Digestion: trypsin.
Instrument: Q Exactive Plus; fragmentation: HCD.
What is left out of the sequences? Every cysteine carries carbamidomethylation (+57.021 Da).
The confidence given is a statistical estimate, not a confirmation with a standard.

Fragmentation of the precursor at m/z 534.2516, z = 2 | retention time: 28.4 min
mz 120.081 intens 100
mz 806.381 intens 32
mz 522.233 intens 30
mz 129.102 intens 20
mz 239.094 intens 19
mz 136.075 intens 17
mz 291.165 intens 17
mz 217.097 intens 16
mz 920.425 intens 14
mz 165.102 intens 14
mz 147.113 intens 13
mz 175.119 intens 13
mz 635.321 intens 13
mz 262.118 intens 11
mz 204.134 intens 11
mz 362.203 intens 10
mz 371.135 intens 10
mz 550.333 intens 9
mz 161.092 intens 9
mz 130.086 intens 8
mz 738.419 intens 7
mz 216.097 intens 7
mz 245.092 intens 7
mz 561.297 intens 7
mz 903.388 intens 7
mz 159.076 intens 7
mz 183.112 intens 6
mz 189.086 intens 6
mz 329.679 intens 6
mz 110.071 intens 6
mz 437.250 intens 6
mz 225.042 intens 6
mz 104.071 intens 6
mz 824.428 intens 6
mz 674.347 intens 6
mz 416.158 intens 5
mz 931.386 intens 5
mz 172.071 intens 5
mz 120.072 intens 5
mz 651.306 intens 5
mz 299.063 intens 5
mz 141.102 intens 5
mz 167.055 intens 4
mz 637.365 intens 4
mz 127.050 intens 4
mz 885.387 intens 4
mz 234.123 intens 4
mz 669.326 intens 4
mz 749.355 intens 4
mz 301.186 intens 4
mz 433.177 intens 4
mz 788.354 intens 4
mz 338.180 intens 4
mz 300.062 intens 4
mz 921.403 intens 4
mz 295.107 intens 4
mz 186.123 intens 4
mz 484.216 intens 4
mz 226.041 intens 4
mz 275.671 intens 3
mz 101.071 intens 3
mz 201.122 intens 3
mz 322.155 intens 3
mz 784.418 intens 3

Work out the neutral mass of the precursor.
With 1.00728 as the proton mass, (m/z − 1.00728) × 2 = 1066.489 Da.

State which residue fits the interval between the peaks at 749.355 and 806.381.
Observed 57.026, residue mass 57.021, matched to glycine (G).

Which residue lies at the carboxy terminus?
Lysine [K].

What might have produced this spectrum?
FNGNICASGK (prob. 99%)

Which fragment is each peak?
120.081 immonium F | 129.102 y1-H2O | 130.086 y1-NH3 | 147.113 y1 | 159.076 internal AS | 172.071 internal NG | 186.123 y2-H2O | 204.134 y2 | 216.097 internal ASG | 234.123 a2 | 245.092 b2-NH3 | 262.118 b2 | 291.165 y3 | 362.203 y4 | 416.158 b4-NH3 | 522.233 y5 | 635.321 y6 | 749.355 y7 | 806.381 y8 | 920.425 y9

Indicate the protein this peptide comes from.
C-type lectin domain-containing protein (MARPO_3122s0001, A0A2R6VXK9), residues 93 to 102.

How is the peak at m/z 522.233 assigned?
m/z 522.233 is labelled y5, which refers to the last 5 residues (CASGK), charge 1+.

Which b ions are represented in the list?
b2.

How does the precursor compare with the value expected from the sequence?
A theoretical m/z of 534.2506 puts the error at +1.9 ppm.